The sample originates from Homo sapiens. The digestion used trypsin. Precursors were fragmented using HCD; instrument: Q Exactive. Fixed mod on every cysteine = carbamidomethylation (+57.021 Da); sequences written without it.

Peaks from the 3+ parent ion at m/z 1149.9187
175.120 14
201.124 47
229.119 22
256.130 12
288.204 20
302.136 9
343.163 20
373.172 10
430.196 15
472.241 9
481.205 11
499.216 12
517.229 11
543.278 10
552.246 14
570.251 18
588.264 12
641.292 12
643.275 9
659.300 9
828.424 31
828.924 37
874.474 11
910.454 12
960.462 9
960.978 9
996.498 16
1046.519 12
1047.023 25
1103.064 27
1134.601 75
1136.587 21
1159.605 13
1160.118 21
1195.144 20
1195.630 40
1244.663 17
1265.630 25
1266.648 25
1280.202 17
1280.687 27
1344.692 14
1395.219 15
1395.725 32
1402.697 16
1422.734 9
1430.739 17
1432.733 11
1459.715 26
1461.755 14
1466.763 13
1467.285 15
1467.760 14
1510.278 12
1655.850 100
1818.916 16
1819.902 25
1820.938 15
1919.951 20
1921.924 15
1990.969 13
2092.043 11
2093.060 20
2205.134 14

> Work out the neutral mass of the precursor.
Using (m/z − 1.00728) × 3, the mass is 3446.734 Da.

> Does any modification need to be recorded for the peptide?
No, none.

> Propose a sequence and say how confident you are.
DLGGSSAATEAVAILTATYPVGHMPYGWLTEIR (very strong)

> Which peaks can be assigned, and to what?
y1 +R (175.120), y2 +I (288.204), y7 (874.474), y9 +PY (1134.601), y10 +M (1265.630), y11 +H (1402.697), y12 +G (1459.715), y14 +PV (1655.850), y14++ (828.424), y15 +Y (1818.916), y16 +T (1919.951), y16++ (960.462), y17 +A (1990.969), y18 +T (2092.043), y18++ (1046.519), y19 +L (2205.134), y19++ (1103.064), y20++ +I (1159.605), y21++ +A (1195.144), y22++ +V (1244.663), y24++ +EA (1344.692), y25++ +T (1395.219), y26++ +A (1430.739), b2 +DL (229.119), b4 +GG (343.163), b5 +S (430.196), b6 +S (517.229), b7 +A (588.264), b8 +A (659.300), b6-H2O (499.216), b7-H2O (570.251), b8-H2O (641.292), a2 (201.124), int ATE (302.136), int AATE (373.172), y14++ 13C (828.924), y18++ 13C (1047.023), y25++ 13C (1395.725), y18 13C (2093.060)

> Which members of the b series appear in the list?
b2, b4, b5, b6, b7 and b8.

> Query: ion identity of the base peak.
Identity of m/z 1655.850: y14 - the last 14 residues (PVGHMPYGWLTEIR), charge 1+.

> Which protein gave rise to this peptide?
Mineralization regulator ANKH (ANKH, Q9HCJ1), residues 265 to 297.

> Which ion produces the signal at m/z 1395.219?
The identity of the m/z 1395.219 peak is y25++: the last 25 residues (TEAVAILTATYPVGHMPYGWLTEIR), charge 2+.